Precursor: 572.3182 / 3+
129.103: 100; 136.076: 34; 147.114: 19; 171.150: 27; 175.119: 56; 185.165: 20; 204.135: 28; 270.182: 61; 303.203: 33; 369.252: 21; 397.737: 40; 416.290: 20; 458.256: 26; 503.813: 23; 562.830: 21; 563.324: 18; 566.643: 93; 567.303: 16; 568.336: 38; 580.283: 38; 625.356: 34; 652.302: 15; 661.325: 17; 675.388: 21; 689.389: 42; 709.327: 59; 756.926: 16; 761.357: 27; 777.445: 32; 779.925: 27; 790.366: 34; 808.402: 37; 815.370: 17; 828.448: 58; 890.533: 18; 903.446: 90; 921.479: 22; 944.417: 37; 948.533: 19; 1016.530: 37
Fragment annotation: 175.12 is y1 +R, 580.28 is y4 +NQY, 709.33 is y5 +E, 808.40 is y6 +V, 921.48 is y7 +L, 779.93 is y13 2+, 397.74 is b7 2+, 503.81 is b9 2+ +LV, 568.34 is b10 2+ +E, 625.36 is b11 2+ +N, 689.39 is b12 2+ +Q, 777.45 is b7-NH3, 890.53 is b8-NH3, 566.64 is prec-NH3 3+, 136.08 is Imm-Y
Peptide: RVRPVGELVENQYR 99%
Modifications: none; Formula: C74H123N25O22; Calculated mass: 1713.9275 Da; Precursor mass error: +3.1 ppm; Backbone bonds with an ion: 8 of 13; Protein match: DNA-directed RNA polymerase subunit beta (rpoB, Q727C7); Residues: 452-465; Taxon: Nitratidesulfovibrio vulgaris; Measured neutral mass: 1713.933 Da

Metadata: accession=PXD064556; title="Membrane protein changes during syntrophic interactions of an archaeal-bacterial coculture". Species in the dataset: Nitratidesulfovibrio vulgaris str. Hildenborough and Methanococcus maripaludis S2. Stationary-phase cells pelleted, washed, sonicated in Tris; 100 µg protein reduced, alkylated and trypsin-digested by protein aggregation capture; peptides analysed by EASY nanoLC1000 with Orbitrap Exploris 480 MS/MS, label-free. Sample details: material: whole cells; medium: CCMA medium, anaerobic, 37 °C; time: stationary phase. The peptides result from digestion with trypsin. MS2 spectra: HCD, acquired on Orbitrap Exploris 480.